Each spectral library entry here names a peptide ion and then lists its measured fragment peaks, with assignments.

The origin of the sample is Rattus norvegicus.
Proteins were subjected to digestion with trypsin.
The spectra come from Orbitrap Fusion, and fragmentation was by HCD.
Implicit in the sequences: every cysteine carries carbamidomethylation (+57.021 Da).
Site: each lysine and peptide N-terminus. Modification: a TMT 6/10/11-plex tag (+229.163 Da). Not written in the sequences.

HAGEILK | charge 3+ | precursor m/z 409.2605
133.043:3 141.102:3 155.093:4 158.056:3 158.092:6
170.121:15 173.150:6 175.119:35 175.156:3 176.160:6
183.149:3 184.118:9 [b1^2] 186.153:3 187.071:3 188.160:4
197.128:3 205.639:3 215.085:6 219.637:8 [b2^2] 229.167:3
230.170:79 [whole tag] 230.176:5 232.111:31 248.148:20 [b3^2] 248.181:4
260.106:5 273.119:9 288.146:3 290.146:5 298.097:7
298.672:8 301.244:34 312.669:10 [b4^2] 329.239:100 331.254:3
339.234:11 [a1] 343.656:7 345.198:2 346.208:3 367.230:58 [b1]
375.134:4 375.273:5 376.276:65 [y1] 382.302:7 389.214:11
426.292:22 438.267:16 [b2] 458.282:2 474.342:3 489.360:47 [y2]
495.288:26 [b3] 504.334:3 511.381:17 528.316:3 529.319:3
532.218:6 539.376:31 549.245:35 596.336:25 [a4] 602.444:6 [y3]
616.351:3 624.330:37 [b4] 686.304:9 709.419:2
How sure: 0.99

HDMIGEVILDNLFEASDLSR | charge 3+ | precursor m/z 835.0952
120.081:33 [F immonium] 138.055:13 166.050:13 175.119:12 [y1] 183.076:51
184.060:11 189.069:6 229.101:11 230.170:67 [whole tag] 230.177:12
235.108:8 237.123:9 [y4-NH3^2] 255.134:100 265.118:8 283.129:60
304.096:91 320.124:8 347.172:8 349.697:7 367.230:7 [b1]
375.236:22 [y3] 376.277:100 386.139:10 391.162:6 392.205:15 [b5^2]
414.170:48 442.729:11 448.052:9 456.726:37 [b6^2] 471.191:17
482.257:26 [b2] 491.305:62 506.260:7 [b7^2] 539.340:7 570.345:9
586.218:18 586.340:9 590.373:50 609.309:10 613.297:33 [b3]
648.331:11 [y6] 680.210:10 699.425:6 708.204:8 726.382:20 [b4]
737.441:48 757.430:8 777.374:9 [y7] 783.402:15 [b5] 812.507:6
848.477:14 865.500:17 884.450:12 [a6] 912.445:52 [b6] 924.442:19 [y8]
936.536:20 937.539:23 983.520:5 [a7] 1011.513:20 [b7] 1084.607:12
1124.595:6 [b8] 1151.568:5 [y10] 1256.655:7 1266.595:6 [y11]
How sure: 0.99

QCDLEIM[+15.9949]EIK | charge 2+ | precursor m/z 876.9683
136.075:4 138.055:4 155.081:4 169.097:4 173.149:8
175.119:7 175.156:5 176.160:6 181.599:14 183.150:3
186.153:6 188.160:10 199.108:4 213.087:5 227.103:3
230.170:100 [whole tag] 230.176:6 247.197:5 248.181:20 258.090:4
273.212:4 276.065:6 288.235:3 301.244:7 315.261:4
330.234:18 [a1] 343.254:4 358.229:20 [b1] 359.214:5 376.276:44 [y1]
386.260:5 389.150:4 [int CDL] 457.300:4 461.208:4 489.360:18 [y2]
490.265:6 [a2] 493.804:5 518.260:6 [b2] 561.302:7 600.391:6 [y3-H2O]
618.403:9 [y3] 633.286:70 [b3] 681.381:4 701.439:19 [y4-CH4SO] 702.387:5
718.375:8 [a4] 746.370:21 [b4] 801.950:9 814.524:8 [y5-CH4SO] 836.459:4
844.968:20 [prec-CH4SO^2] 847.417:15 858.753:4 915.539:5 943.564:5 [y6-CH4SO]
960.500:17 [a6] 988.496:15 [b6] 1056.650:5 [y7-CH4SO] 1071.530:10 [b7-CH4SO] 1200.573:9 [b8-CH4SO]
1304.791:5 1449.881:4 1505.695:5 1530.800:5
How sure: 0.99

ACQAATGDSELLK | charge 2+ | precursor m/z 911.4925
124.366:4 136.076:9 141.102:5 146.173:5 147.403:4
147.512:4 148.960:5 152.030:4 157.097:7 158.092:7
169.061:6 170.209:4 173.128:5 173.150:7 175.119:10
181.600:12 185.092:6 185.781:5 186.339:6 188.160:9
195.707:5 213.086:7 228.098:5 230.170:100 [whole tag] 230.177:8
234.307:5 241.082:7 248.181:28 271.076:5 273.212:13 [a1]
283.694:6 284.701:6 301.208:16 [b1] 315.259:12 316.115:7
343.255:9 370.358:6 376.277:35 [y1] 383.580:6 410.710:5
423.201:6 428.345:6 433.244:8 [a2] 448.227:7 450.974:5
461.238:9 [b2] 473.329:7 489.358:9 [y2] 532.313:9 558.853:5
561.305:10 [a3] 575.234:6 576.737:6 589.298:23 [b3] 632.342:8 [a4]
660.334:17 [b4] 818.516:8 [y5] 1004.465:11 [b8] 1404.604:6 1514.255:6
How sure: 0.99